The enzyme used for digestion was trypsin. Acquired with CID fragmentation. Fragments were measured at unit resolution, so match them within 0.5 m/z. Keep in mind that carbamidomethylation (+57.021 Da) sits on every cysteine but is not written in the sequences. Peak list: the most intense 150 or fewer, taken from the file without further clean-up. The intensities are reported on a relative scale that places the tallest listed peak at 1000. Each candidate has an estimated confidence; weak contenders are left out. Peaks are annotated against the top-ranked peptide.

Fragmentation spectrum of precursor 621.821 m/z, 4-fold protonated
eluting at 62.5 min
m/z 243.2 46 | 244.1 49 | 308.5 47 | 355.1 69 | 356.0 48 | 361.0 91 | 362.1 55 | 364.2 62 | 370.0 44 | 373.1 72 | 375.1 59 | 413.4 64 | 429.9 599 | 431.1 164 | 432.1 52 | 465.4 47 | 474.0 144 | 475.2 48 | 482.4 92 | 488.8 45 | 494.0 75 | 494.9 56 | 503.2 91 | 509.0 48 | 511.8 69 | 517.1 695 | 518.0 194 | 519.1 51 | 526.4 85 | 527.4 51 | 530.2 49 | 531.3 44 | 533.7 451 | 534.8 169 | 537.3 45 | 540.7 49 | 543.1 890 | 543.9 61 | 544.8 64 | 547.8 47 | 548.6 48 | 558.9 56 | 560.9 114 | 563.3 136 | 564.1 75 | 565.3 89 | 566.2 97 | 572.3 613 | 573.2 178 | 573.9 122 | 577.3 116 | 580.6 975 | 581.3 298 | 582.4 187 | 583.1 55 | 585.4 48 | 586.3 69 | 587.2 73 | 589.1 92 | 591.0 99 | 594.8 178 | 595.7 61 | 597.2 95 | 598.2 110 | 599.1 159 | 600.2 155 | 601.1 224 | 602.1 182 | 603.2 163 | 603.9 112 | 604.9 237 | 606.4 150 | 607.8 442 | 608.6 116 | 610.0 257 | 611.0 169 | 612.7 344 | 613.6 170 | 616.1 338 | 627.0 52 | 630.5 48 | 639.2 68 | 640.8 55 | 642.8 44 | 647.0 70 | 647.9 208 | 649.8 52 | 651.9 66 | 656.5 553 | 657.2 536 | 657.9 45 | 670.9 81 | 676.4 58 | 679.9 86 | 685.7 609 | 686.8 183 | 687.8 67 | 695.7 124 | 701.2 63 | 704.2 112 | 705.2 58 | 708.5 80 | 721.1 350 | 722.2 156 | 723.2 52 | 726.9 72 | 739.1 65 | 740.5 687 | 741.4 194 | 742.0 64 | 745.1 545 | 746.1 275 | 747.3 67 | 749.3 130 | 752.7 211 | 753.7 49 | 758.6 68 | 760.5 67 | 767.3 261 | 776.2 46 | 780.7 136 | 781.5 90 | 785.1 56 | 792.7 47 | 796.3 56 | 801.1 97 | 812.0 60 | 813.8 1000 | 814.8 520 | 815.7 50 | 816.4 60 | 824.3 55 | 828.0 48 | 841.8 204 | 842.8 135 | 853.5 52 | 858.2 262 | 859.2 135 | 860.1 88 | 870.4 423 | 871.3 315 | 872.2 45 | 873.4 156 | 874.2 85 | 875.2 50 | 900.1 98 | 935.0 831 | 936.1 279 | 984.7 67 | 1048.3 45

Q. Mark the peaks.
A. 429.9 [y4], 431.1 [y4 isotope], 503.2 [y9 2+], 517.1 [y5], 518.0 [y5 isotope], 580.6 [b14 3+], 599.1 [y6-NH3], 616.1 [y6], 656.5 [b16 3+], 685.7 [b17 3+], 721.1 [b6-H2O], 722.2 [b6-H2O isotope], 739.1 [b6], 740.5 [b12 2+], 745.1 [y7], 746.1 [y7 isotope], 813.8 [b13 2+], 858.2 [y8], 859.2 [y8 isotope], 870.4 [b14 2+], 873.4 [y15 2+], 935.0 [b15 2+]

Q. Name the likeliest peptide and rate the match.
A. M(+15.99)HLIDISNKPQWFLEVSPEGK
Assignment confidence: confident

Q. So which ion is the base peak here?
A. That peak, m/z 813.8, is b13 2+: the first 13 residues (MHLIDISNKPQWF), charge 2+.

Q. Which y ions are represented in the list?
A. y4, y5, y6, y7, y8, y9 and y15.

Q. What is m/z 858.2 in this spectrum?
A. m/z 858.2: y8, the last 8 residues (LEVSPEGK), charge 1+.